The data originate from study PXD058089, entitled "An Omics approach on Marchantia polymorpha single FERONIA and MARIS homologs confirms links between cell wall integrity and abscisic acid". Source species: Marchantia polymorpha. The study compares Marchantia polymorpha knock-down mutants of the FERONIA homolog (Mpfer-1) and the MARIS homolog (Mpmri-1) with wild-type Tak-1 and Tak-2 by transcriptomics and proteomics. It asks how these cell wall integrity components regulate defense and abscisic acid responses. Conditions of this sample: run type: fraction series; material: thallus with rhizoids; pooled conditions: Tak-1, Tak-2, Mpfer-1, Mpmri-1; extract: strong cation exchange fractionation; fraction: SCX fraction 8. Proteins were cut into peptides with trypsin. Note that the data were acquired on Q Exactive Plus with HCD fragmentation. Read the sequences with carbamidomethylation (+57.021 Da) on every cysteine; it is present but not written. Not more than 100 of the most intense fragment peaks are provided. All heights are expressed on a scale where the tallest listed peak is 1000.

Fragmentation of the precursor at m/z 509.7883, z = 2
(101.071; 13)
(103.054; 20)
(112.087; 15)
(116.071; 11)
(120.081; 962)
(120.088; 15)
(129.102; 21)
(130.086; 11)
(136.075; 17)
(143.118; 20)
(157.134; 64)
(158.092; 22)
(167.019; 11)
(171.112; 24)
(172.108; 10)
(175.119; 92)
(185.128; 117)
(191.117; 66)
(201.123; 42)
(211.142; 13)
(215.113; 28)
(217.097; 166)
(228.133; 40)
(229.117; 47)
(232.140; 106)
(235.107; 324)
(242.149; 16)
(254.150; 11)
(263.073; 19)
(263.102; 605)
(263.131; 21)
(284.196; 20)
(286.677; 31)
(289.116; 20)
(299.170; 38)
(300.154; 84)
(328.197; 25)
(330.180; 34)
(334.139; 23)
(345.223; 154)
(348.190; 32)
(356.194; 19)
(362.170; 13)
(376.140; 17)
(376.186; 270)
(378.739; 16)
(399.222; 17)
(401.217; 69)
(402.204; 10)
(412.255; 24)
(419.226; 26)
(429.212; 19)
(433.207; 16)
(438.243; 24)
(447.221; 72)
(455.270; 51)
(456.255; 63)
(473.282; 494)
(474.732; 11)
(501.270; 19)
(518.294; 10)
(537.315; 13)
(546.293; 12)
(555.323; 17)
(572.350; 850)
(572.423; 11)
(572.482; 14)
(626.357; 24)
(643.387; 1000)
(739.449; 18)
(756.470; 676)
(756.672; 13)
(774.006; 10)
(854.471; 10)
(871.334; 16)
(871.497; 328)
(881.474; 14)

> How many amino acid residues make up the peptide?
Its length is 9 residues.

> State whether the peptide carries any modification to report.
No.

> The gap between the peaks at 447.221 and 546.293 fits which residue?
The gap equals 99.072 and corresponds to valine (V), which has a residue mass of 99.068.

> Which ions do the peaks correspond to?
y6	643.387
imm(F)	120.081
y5	572.350
y7	756.470
b2	263.102
y4	473.282
y8	871.497
a2	235.107
b3	376.186
y3	345.223
internal-LA	185.128
y2	232.140
y1	175.119
internal-DLA	300.154
b4	447.221
internal-LA-CO	157.134
y4-NH3	456.255
y4-H2O	455.270
internal-DL	229.117
internal-DL-CO	201.123
internal-VQ	228.133
internal-AVQ	299.170
a3	348.190
y5++	286.677
y2-NH3	215.113
a4	419.226
y3-NH3	328.197
internal-AV	171.112
y6-NH3	626.357
internal-LAVQ	412.255
y1-NH3	158.092
internal-AV-CO	143.118
internal-LAV	284.196
p-NH3++	501.270
b4-H2O	429.212
y7-NH3	739.449
y5-NH3	555.323
internal-DLAV	399.222
y7++	378.739
internal-QL	242.149
imm(R-NH3)	112.087
imm(Q)	101.071
b5	546.293
a5	518.294
y8-NH3	854.471

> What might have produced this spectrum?
FDLAVQLGR
Confidence: 0.99
Runners-up: none

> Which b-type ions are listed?
b2, b3, b4 and b5.